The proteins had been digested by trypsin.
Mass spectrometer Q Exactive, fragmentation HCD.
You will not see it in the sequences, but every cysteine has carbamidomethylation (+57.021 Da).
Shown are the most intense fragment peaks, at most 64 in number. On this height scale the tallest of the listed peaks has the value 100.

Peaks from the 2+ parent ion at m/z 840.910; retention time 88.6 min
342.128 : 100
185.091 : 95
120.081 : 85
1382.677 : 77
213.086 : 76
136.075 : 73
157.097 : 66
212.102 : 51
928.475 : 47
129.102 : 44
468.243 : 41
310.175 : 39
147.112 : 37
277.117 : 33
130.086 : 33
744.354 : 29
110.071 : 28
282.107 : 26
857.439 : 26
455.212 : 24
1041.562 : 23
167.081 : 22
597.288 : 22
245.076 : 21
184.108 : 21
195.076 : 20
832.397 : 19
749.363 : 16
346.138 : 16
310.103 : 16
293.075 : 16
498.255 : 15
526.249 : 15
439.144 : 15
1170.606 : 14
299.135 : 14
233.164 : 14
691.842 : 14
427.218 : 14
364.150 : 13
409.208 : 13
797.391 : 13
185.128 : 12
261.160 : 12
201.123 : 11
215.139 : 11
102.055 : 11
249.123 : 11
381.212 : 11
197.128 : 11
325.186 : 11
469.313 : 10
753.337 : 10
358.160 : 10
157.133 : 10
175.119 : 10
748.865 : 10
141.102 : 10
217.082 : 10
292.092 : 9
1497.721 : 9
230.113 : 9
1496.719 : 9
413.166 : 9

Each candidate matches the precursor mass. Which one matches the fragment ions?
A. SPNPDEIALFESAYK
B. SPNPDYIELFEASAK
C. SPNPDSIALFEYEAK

Answer: A
b and y ions matched to peaks: 18 for A, 9 for B and 9 for C.

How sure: very high
Peak annotations: 147.112 (y1+) | 310.175 (y2+) | 381.212 (y3+) | 468.243 (y4+) | 597.288 (y5+) | 744.354 (y6+) | 857.439 (y7+) | 928.475 (y8+) | 1041.562 (y9+) | 1170.606 (y10+) | 1382.677 (y12+) | 691.842 (y12++) | 1496.719 (y13+) | 748.865 (y13++) | 797.391 (y14++) | 185.091 (b2+) | 299.135 (b3+) | 753.337 (b7+) | 129.102 (y1-H2O+) | 130.086 (y1-NH3+) | 167.081 (b2-H2O+) | 282.107 (b3-NH3+) | 157.097 (a2+) | 832.397 (precursor-NH3++) | 157.133 (internal-IA-CO) | 184.108 (internal-PN-CO) | 185.128 (internal-IA) | 212.102 (internal-PN) | 213.086 (internal-PD) | 217.082 (internal-ES) | 233.164 (internal-LF-CO) | 245.076 (internal-DE) | 249.123 (internal-FE-CO) | 261.160 (internal-LF) | 277.117 (internal-FE) | 342.128 (internal-PDE) | 346.138 (internal-FES-H2O) | 358.160 (internal-DEI) | 364.150 (internal-FES) | 455.212 (internal-PDEI) | 526.249 (internal-PDEIA) | 102.055 (imm. E) | 120.081 (imm. F) | 136.075 (imm. Y) | 749.363 (y13++ 13C) | 1497.721 (y13+ 13C)